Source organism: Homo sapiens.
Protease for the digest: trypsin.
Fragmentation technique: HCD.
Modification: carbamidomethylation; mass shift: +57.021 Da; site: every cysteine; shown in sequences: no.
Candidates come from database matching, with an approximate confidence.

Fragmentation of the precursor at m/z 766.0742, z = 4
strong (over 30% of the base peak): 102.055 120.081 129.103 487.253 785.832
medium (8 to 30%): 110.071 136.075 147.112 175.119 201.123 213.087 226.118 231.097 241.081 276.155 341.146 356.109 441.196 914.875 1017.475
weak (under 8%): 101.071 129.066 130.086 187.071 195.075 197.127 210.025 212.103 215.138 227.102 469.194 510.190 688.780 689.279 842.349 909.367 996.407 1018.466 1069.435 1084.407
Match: EEDLEDKNNFGAEPPHQN(+0.98)GECYPNEK [low] or EEDLEDKNNFGAEPPHQ(+0.98)NGECYPNEK [very low]
Matched peaks (best match):
120.08 immonium F
785.83 y13^2+
487.25 y4
129.10 y1-H2O
102.06 a1
231.10 a2
241.08 b2-H2O
356.11 b3-H2O
147.11 y1
136.08 immonium Y
110.07 immonium H
341.15 int PNE
276.16 y2
1069.44 b9-H2O
129.07 int GA
227.10 int EP
469.19 b4-H2O
212.10 int PN
689.28 y11^2+ isotope
688.78 y11^2+
996.41 y8
101.07 immonium Q
130.09 y1-NH3
187.07 int GE